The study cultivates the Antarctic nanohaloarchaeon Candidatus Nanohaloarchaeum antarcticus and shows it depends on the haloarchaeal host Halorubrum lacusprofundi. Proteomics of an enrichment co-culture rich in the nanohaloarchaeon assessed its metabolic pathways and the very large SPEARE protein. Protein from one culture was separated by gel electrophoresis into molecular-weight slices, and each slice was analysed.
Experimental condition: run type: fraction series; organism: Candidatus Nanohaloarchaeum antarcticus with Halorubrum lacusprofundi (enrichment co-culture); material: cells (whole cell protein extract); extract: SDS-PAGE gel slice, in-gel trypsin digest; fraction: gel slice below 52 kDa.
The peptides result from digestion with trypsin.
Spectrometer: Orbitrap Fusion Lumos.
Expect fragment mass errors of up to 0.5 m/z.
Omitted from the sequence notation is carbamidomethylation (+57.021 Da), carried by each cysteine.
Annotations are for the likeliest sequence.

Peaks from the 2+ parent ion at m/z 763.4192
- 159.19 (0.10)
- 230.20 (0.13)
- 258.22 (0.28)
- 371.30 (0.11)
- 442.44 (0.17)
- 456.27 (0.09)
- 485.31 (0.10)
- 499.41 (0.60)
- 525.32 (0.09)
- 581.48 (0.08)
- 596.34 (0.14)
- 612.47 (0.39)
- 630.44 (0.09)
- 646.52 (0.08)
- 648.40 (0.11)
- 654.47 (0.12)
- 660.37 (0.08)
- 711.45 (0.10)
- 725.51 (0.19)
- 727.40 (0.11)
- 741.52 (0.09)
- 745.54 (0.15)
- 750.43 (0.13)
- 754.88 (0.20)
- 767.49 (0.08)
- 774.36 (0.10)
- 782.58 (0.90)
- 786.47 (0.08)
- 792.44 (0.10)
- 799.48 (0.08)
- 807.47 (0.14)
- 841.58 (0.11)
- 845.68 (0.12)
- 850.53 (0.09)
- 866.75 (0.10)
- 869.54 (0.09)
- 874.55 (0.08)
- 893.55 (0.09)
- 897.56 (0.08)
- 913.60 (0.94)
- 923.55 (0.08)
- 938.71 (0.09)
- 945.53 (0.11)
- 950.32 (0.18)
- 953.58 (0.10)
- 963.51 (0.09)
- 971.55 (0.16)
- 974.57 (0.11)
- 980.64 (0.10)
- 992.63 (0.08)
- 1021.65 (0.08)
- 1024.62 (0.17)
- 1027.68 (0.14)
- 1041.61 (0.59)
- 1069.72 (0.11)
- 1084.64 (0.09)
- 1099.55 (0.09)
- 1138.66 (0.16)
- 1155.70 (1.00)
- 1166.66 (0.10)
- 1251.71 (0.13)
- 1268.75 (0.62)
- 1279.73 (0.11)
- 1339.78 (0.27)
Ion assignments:
442.44: y4
499.41: y5
612.47: y6
725.51: y7
782.58: y8
913.60: y9
1041.61: y10
1155.70: y11
1268.75: y12
1339.78: y13
258.22: b2
371.30: b3
485.31: b4
1027.68: b9
1084.64: b10
1024.62: y10-NH3
1138.66: y11-NH3
1251.71: y12-NH3
596.34: b5-NH3
727.40: b6-NH3
897.56: b8-NH3
230.20: a2
Candidate sequences:
* WALNQMGLIGPGIR - 0.99
Mods: none; Calculated mass: 1524.8235 Da; Cleavages seen: 10 of 13; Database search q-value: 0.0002; Order not fixed by the main ion series: P11-R14